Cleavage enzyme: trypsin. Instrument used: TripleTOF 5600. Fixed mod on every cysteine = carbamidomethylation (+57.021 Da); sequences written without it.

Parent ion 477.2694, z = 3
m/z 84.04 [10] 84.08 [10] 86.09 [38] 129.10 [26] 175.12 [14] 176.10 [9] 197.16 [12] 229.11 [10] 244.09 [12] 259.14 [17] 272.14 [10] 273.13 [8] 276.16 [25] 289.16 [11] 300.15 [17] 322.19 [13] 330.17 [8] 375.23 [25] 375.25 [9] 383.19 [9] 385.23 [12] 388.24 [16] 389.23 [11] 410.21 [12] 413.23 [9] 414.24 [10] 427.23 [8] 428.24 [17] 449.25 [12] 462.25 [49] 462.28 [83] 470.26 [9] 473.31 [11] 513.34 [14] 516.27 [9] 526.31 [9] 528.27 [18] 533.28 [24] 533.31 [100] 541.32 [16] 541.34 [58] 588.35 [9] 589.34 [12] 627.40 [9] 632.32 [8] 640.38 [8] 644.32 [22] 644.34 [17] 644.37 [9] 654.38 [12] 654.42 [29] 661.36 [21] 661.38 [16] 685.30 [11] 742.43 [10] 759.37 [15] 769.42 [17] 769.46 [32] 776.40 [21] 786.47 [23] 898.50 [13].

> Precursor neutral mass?
That works out to 1428.786 Da: (m/z − 1.00728) × 3.

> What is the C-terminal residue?
Arginine, written R.

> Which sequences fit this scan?
KIGELLDQASVTR
Probability: 99%
Alternative assignments: none

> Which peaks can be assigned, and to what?
84.08 K-NH3 immonium, 86.09 L/I immonium, 175.12 y1, 259.14 y2-NH3, 276.16 y2, 375.23 y3, 385.23 b7(2+), 428.24 b4, 449.25 b8(2+), 462.28 y4, 470.26 internal LLDQ, 513.34 a5, 516.27 y5-NH3, 533.31 y5, 541.34 b5, 644.34 y6-NH3, 654.42 b6, 661.36 y6, 759.37 y7-NH3, 769.46 b7, 776.40 y7

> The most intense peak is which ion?
At m/z 533.31: y5, corresponding to the last 5 residues (ASVTR), charge 1+.

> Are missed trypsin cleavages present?
1, after K1.

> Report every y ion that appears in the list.
y1, y2, y3, y4, y5, y6 and y7.